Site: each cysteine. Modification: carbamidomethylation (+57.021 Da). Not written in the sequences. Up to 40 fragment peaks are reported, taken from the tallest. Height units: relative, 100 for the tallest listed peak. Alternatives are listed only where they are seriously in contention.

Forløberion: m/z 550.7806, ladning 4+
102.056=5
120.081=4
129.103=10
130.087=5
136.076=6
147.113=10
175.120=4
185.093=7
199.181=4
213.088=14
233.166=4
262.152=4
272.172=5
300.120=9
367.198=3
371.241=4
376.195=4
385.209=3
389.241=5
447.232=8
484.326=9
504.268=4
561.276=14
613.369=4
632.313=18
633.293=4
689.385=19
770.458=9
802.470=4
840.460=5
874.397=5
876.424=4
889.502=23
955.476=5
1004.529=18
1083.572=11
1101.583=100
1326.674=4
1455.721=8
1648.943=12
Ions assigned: [(102.056, "imm. E"), (129.103, "b2²⁺"), (175.120, "y1"), (262.152, "y2"), (376.195, "y3"), (447.232, "y4"), (561.276, "y5"), (632.313, "y6"), (770.458, "b6"), (1326.674, "b11"), (1455.721, "b12")]
Peptide call: KKVWLDPNETN[Deamidated]EIANANSR
Est. probability: 60%
Other possibilities: KKVWLDPN[Deamidated]ETNEIANANSR (35%)
The site of the modification is ambiguous.
Protein's organism: Mus musculus
Observed mass: 2199.093 Da

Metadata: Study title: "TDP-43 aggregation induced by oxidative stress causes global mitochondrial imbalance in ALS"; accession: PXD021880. Organism of origin: Mus musculus. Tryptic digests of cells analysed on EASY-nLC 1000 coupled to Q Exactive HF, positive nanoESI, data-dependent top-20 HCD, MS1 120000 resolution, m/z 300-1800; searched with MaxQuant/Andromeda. The sample was digested using trypsin. The spectra were recorded on Q Exactive HF. The software merged each recognised isotope cluster into one peak at charge 1.